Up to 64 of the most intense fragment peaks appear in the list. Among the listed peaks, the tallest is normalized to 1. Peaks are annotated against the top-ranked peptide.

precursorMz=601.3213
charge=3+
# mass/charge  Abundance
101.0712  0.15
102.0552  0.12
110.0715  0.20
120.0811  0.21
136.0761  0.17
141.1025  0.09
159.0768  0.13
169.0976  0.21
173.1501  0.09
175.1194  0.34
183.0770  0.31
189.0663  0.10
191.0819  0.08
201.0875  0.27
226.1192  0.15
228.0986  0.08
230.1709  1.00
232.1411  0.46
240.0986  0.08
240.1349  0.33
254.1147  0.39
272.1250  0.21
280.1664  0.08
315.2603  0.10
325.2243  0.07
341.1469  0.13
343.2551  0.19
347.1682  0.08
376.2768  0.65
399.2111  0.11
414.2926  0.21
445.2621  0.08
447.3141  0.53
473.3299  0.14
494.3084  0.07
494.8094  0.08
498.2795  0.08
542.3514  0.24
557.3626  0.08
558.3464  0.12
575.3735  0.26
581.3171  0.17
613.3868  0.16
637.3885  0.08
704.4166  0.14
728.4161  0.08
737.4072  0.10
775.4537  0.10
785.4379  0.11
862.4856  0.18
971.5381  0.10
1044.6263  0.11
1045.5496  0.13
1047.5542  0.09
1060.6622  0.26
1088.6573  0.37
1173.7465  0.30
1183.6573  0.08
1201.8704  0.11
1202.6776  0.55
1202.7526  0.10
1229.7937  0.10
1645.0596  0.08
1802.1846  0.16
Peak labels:
101.0712 imm Q
102.0552 imm E
183.0770 b2-H2O
201.0875 b2
230.1709 intact tag
240.1349 internal-PAA
254.1147 b3-H2O
272.1250 b3
341.1469 b4-H2O
376.2768 y1
447.3141 y2
557.3626 y3-H2O
558.3464 y3-NH3
575.3735 y3
704.4166 y4
775.4537 y5
862.4856 y6
Best hit: (+42.01)-ASASTQPAALSAEQAK(+229.16)
Match probability: 99%
Next best: none
Modifications: acetylation on the N-terminus and a TMT 6/10/11-plex tag on K16 | Chemical formula: C73[13C]4H129N20[15N]O28 | Calculated mass: 1800.9420 Da | Share of listed intensity explained: 41% | Observed mass: 1800.942 Da

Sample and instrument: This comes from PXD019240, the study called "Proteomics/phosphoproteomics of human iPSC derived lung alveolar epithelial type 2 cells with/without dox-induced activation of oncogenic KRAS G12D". Derived from Homo sapiens. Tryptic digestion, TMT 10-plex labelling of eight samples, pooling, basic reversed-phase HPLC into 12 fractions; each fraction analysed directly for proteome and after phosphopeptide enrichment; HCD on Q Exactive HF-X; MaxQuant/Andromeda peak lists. Sample details: strain: iPSC line with NKX2-1 GFP and SFTPC tdTomato reporters; material: iPSC-derived alveolar epithelial type 2 cells; genotype: doxycycline-inducible KRAS G12D in AAVS1; extract: whole proteome; tmt mix: doxycycline vs vehicle. The enzyme used for digestion was trypsin. Instrument = Q Exactive HF-X. Multiply charged fragments may be listed at their singly charged m/z, since the data were charge-deconvoluted.